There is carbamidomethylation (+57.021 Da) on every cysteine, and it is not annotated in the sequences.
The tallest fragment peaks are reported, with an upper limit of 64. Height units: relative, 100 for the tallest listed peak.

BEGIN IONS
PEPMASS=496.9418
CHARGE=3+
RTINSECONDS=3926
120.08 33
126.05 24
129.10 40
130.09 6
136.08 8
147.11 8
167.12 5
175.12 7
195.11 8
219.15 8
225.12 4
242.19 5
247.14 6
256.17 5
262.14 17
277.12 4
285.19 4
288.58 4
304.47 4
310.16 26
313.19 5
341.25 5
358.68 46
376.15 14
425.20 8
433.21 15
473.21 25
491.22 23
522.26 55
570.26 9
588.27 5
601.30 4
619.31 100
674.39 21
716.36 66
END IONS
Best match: LKVFEGVPPPYDK
Reliability: 99%
PTMs: none | Formula: C72H109N15O19 | Calculated mass: 1487.8024 Da | Error: +0.8 ppm | Explained intensity: 85% | Bonds covered: 9 of 12 | Protein: Large ribosomal subunit protein uL13y (RPL13AB, Q9LRX8) | Taxon: Arabidopsis thaliana | Order taken from the database: L1-K2, F4-G6
What each peak is:
- 120.08: imm(F)
- 129.10: y1-H2O
- 130.09: y1-NH3
- 136.08: imm(Y)
- 147.11: y1
- 167.12: internal-PP-CO
- 195.11: internal-PP
- 219.15: internal-VF-CO
- 242.19: b2
- 247.14: internal-VF
- 262.14: y2
- 277.12: internal-FE
- 310.16: y5(2+)
- 341.25: b3
- 358.68: y6(2+)
- 376.15: internal-PYD
- 425.20: y3
- 433.21: internal-VFEG
- 473.21: internal-PPYD
- 522.26: y4
- 601.30: y5-H2O
- 619.31: y5
- 674.39: b6
- 716.36: y6

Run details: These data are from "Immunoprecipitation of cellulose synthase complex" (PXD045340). This sample is of Arabidopsis thaliana origin. Sample conditions: material: seedlings; genotype: expressing LTi6b-GFP; treatment: control bait LTi6b-GFP; time: 10 days old; extract: GFP-Trap immunoprecipitation, on-bead trypsin digest. enzyme=trypsin. Instrument used: Q Exactive. Fragmentation used: HCD.